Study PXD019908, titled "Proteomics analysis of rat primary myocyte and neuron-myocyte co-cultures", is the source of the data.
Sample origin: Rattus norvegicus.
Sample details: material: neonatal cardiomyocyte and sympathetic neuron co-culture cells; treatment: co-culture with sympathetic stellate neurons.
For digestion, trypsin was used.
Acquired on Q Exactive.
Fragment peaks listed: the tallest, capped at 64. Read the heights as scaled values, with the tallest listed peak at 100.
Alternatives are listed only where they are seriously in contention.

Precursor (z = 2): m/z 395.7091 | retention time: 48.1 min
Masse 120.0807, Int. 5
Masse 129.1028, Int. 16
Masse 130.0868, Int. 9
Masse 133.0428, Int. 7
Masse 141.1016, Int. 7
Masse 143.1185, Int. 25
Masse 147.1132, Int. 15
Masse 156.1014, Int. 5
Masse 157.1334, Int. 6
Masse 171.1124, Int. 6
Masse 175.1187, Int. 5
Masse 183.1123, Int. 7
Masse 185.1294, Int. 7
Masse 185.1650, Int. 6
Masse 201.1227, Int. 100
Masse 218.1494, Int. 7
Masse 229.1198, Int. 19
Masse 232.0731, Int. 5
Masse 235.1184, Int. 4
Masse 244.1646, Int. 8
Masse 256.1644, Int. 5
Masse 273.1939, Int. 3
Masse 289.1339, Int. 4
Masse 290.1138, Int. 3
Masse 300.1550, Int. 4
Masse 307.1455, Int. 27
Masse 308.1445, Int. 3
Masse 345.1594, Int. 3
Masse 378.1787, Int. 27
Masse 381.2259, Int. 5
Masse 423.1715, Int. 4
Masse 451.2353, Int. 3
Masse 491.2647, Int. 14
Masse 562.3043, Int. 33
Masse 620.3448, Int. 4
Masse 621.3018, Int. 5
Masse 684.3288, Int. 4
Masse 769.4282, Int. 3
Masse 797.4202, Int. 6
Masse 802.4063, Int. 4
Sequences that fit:
1) DLALAC(+57.02)K (secure)
Molecular formula: C33H59N9O11S
Calculated mass: 789.4055 Da
Precursor error: -2.3 ppm
Matched intensity: 69%
Bond coverage: 5 of 6
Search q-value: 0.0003
Neutral mass: 789.404 Da
Fragment ions: 147.1132 [y1], 307.1455 [y2], 378.1787 [y3], 491.2647 [y4], 562.3043 [y5], 229.1198 [b2], 300.1550 [b3], 129.1028 [y1-H2O], 130.0868 [y1-NH3], 289.1339 [y2-H2O], 290.1138 [y2-NH3], 201.1227 [a2], 157.1334 [internal-LA-CO], 185.1294 [internal-LA], 256.1644 [internal-ALA], 345.1594 [internal-LAC(+57.02)], 133.0428 [Imm-C(cam)]